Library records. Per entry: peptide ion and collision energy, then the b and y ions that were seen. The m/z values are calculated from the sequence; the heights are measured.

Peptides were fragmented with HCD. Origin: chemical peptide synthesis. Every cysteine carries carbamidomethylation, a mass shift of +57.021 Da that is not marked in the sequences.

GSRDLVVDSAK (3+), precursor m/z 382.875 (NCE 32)
145.0608(1) (b2)
147.1128(44) (y1)
151.0846(1) (b3^2)
208.5981(4) (b4^2)
218.1499(31) (y2)
260.1423(4) (y5^2)
265.1401(5) (b5^2)
305.1819(69) (y3)
309.6765(1) (y6^2)
364.2085(1) (b7^2)
416.1888(100) (b4)
420.2089(79) (y4)
501.7826(1) (y9^2)
519.2773(89) (y5)
529.2729(94) (b5)
618.3457(7) (y6)
628.3413(50) (b6)
727.4097(1) (b7)

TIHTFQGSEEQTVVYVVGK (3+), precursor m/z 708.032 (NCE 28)
147.1128(30) (y1)
204.1343(50) (y2)
303.2027(44) (y3)
352.1979(11) (b3)
402.2711(25) (y4)
565.3344(52) (y5)
565.7593(8) (b10^2)
664.4028(100) (y6)
680.3124(32) (b12^2)
728.3726(27) (b6)
763.4713(58) (y7)
785.3940(13) (b7)
864.5189(69) (y8)
872.4261(13) (b8)
1001.4687(40) (b9)
1130.5112(27) (b10)

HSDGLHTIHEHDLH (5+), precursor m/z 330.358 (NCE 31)
156.0768(100) (y1)
225.0982(19) (b2)
261.1270(10) (y4^2)
263.1209(4) (y6^3)
269.1608(22) (y2)
324.1484(6) (b6^2)
325.6483(2) (y5^2)
340.1252(16) (b3)
374.6723(5) (b7^2)
380.1844(13) (y9^3)
384.1878(12) (y3)
394.1777(14) (y6^2)
397.1466(22) (b4)
436.8863(1) (y11^3)
450.7198(1) (y7^2)
475.2286(2) (y12^3)
501.2436(3) (y8^2)
510.2307(8) (b5)
521.2466(8) (y4)
569.7731(2) (y9^2)
650.2892(5) (y5)
787.3482(1) (y6)

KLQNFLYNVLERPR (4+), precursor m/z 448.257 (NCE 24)
175.1190(1) (y1)
214.6400(1) (y3^2)
242.1863(1) (b2)
242.6475(1) (b4^2)
272.1717(1) (y2)
279.1613(1) (y4^2)
295.1751(1) (y7^3)
316.1818(1) (b5^2)
335.7034(2) (y5^2)
349.5296(2) (y8^3)
370.2449(2) (b3)
372.7238(1) (b6^2)
385.2376(3) (y6^2)
387.2242(1) (y9^3)
428.2728(1) (y3)
436.2471(1) (y10^3)
442.2591(18) (y7^2)
474.2614(1) (y11^3)
484.2878(11) (b4)
523.7907(100) (y8^2)
557.3154(1) (y4)
580.3328(26) (y9^2)
631.3562(17) (b5)
653.8669(1) (y10^2)
670.3995(1) (y5)
710.8884(1) (y11^2)
744.4403(3) (b6)
769.4679(1) (y6)
883.5108(1) (y7)
907.5036(1) (b7)
1021.5466(1) (b8)